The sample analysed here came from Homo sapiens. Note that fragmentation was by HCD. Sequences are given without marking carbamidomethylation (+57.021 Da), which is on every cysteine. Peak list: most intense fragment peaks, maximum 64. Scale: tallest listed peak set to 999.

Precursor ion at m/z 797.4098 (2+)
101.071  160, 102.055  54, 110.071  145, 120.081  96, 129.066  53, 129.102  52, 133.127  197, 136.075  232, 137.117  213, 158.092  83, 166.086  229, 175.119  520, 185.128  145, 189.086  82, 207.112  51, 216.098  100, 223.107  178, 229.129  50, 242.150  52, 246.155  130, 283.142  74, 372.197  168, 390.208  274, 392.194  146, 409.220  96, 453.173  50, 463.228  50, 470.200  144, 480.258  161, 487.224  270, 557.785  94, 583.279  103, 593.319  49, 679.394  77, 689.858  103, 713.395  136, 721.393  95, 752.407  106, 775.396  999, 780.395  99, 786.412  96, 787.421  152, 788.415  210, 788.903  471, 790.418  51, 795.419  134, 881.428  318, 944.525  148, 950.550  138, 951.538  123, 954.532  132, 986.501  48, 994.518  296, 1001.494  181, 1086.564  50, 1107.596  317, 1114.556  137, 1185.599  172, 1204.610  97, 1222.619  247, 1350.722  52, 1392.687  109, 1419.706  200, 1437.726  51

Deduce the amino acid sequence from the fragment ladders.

Precursor m/z 797.4098 at 2+ works out to 1592.805 Da neutral mass.

y series | from C-terminus | start H2O + H+ (19.018):
y1 175.119: +156.101 = R
y2 246.155: +71.036 = A
y3 409.220: +163.065 = Y
y4 480.258: +71.038 = A
y6 721.393: +241.135 = tentatively L/I + Q, order unknown
y7 881.428: +160.035 = C(+57.02)
y8 994.518: +113.090 = L/I
y9 1107.596: +113.078 = L/I
y10 1222.619: +115.023 = D
What is left from the last y ion to MH+: 371.19 = residues not identified by this step

Take a proton (1.007) as the start and read the b series from the N-terminus:
b2 216.098: +215.091 = tentatively N + T, or Q + S, order unknown
b3 372.197: +156.099 = R
b4 487.224: +115.027 = D
b6 713.395: +226.171 = possibly L/I + L/I
b8 1001.494: +288.099 = tentatively C(+57.02) + Q, order unknown
b10 1185.599: +184.105 = tentatively A + L/I, order unknown
b12 1419.706: +234.107 = tentatively A + Y, or F + S, or H + P, order unknown
Beyond the last b ion, up to the whole peptide (MH+, less water): 156.10 = R

The complement of y 721.393 lies 128.07 from b 1001.494: Q
The complement of y 480.258 lies 113.07 from b 1001.494: L/I

So far the sequence reads {215.091}RDLLCQLAYAR, with masses in place of the unread parts. L = Leu or Ile.

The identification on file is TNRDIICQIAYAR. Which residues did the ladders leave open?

215.091 = TN (calculated 215.091)
Total: 1592.809 Da calculated, 1592.805 Da from the precursor.

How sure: very high
Fragment matches: 175.119: y1, 246.155: y2, 409.220: y3, 480.258: y4, 721.393: y6, 881.428: y7, 994.518: y8, 1107.596: y9, 1222.619: y10, 689.858: y11++, 216.098: b2, 372.197: b3, 487.224: b4, 713.395: b6, 1001.494: b8, 1114.556: b9, 557.785: b9++, 1185.599: b10, 1419.706: b12, 158.092: y1-NH3, 229.129: y2-NH3, 392.194: y3-NH3, 463.228: y4-NH3, 1204.610: y10-H2O, 470.200: b4-NH3, 583.279: b5-NH3, 1086.564: a9, 788.415: precursor-H2O++, 788.903: precursor-NH3++, 185.128: internal-IA, 242.150: internal-QI, 101.071: immonium Q, 136.075: immonium Y